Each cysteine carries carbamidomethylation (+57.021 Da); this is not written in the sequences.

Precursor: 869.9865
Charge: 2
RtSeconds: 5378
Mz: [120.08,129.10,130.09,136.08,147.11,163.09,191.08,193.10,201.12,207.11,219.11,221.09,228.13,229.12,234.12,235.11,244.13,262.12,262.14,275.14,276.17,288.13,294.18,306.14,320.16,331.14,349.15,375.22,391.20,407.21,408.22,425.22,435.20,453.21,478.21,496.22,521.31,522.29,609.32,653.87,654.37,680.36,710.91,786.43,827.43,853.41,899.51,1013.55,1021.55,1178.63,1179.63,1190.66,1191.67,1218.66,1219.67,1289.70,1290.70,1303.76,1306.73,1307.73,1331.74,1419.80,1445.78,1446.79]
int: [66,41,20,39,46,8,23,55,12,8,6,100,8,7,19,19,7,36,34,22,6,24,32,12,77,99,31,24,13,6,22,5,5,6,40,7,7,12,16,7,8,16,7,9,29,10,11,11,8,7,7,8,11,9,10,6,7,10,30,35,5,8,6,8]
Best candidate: GYVLPTARNFVINFK
How sure: 99%
Mods: none
Formula: C83H127N21O20
Precursor error: +1.0 ppm
Share of listed intensity explained: 58%
Backbone bonds with an ion: 7 of 14
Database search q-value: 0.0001
Protein match: Galectin-4 (Lgals4, Q8K419)
Organism: Mus musculus
Order taken from the database: G1-Y2, P5-V11
Fragment ions: [(147.11, "y1 +K"), (294.18, "y2 +F"), (408.22, "y3 +N"), (521.31, "y4 +I"), (1306.73, "y11"), (653.87, "y11^2+"), (1419.80, "y12 +L"), (221.09, "b2 +GY"), (320.16, "b3 +V"), (1218.66, "b11"), (1331.74, "b12 +I"), (1445.78, "b13 +N"), (129.10, "y1-H2O"), (130.09, "y1-NH3"), (276.17, "y2-H2O"), (391.20, "y3-NH3"), (1191.67, "y10-H2O"), (1289.70, "y11-NH3"), (193.10, "a2"), (1190.66, "a11"), (1303.76, "a12"), (228.13, "internal IN"), (234.12, "internal NF-CO"), (262.12, "internal NF"), (120.08, "imm(F)"), (136.08, "imm(Y)"), (654.37, "y11^2+ isotope"), (1219.67, "b11 isotope"), (1290.70, "y11-NH3 isotope"), (1307.73, "y11 isotope"), (1446.79, "b13 isotope")]

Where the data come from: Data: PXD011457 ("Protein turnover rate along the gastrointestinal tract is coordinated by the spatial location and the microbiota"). Sampled organism(s): Mus musculus. The study measures protein turnover and expression of intestinal epithelial cell proteins in mice by in vivo stable isotope labelling over time. Five intestinal segments are compared, and germ-free mice are compared with conventionally raised mice. Recorded for this sample: fraction: SAX fraction pH 3. Digestion protease: trypsin. The peptide ions were fragmented by HCD.